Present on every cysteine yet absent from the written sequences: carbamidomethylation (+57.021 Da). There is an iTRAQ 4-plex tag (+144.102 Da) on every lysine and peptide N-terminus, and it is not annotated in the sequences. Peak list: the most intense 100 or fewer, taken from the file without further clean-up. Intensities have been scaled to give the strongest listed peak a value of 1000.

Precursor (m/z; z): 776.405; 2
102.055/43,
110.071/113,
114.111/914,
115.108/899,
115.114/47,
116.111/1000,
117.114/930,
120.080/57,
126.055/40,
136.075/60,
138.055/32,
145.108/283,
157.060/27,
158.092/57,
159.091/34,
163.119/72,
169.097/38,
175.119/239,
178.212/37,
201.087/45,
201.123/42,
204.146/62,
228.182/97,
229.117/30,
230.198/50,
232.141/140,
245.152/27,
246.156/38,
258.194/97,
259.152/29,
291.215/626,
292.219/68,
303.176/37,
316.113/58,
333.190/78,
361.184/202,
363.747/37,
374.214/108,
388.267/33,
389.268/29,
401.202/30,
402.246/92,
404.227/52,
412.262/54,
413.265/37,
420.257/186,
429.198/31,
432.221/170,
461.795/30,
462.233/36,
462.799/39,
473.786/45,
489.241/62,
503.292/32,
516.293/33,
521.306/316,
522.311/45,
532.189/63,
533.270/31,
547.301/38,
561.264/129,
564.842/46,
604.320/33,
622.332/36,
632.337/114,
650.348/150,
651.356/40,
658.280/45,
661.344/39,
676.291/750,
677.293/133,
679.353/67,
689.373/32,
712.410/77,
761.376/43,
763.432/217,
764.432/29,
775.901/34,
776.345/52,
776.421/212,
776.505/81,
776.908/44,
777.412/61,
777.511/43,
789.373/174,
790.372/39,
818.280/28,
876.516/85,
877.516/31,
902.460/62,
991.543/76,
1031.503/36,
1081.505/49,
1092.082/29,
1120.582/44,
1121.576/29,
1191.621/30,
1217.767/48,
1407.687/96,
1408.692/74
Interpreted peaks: 291.215 = y1; 420.257 = y2; 521.306 = y3; 650.348 = y4; 763.432 = y5; 876.516 = y6; 991.543 = y7; 1120.582 = y8; 1191.621 = y9; 232.141 = b1; 361.184 = b2; 432.221 = b3; 561.264 = b4; 676.291 = b5; 789.373 = b6; 902.460 = b7; 1031.503 = b8; 402.246 = y2-H2O; 503.292 = y3-H2O; 632.337 = y4-H2O; 658.280 = b5-H2O; 204.146 = a1; 333.190 = a2; 404.227 = a3; 533.270 = a4; 761.376 = a6; 201.087 = int. EA; 201.123 = int. DI-CO; 229.117 = int. DI; 316.113 = int. AED; 429.198 = int. AEDI; 102.055 = imm(E); 145.108 = intact tag; 114.111 = reporter ion; 115.108 = reporter ion; 115.114 = reporter ion; 116.111 = reporter ion; 117.114 = reporter ion; 292.219 = y1+i; 522.311 = y3+i; 651.356 = y4+i; 677.293 = b5+i; 764.432 = y5+i; 790.372 = b6+i; 877.516 = y6+i; 1121.576 = y8+i
Proposed peptides:
1. SEAEDILETEK, 99%
Mods: only the fixed ones | Molecular formula: C60[13C]6H110N14[15N]2O26 | Monoisotopic mass: 1550.7919 Da | Cleavages seen: 10 of 10 | From protein: Plasminogen receptor (KT) (Plgrkt, Q9D3P8) | Position in protein: 108-118 | Protein's organism: Mus musculus | Precursor neutral mass: 1550.795 Da | Order taken from the database: none

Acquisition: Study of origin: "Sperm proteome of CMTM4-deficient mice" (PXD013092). The analysed material came from Mus musculus. Experimental condition: material: sperm; itraq mix: Cmtm4 knockout and wild type. Enzyme: trypsin. Mass spectrometer used: Q Exactive.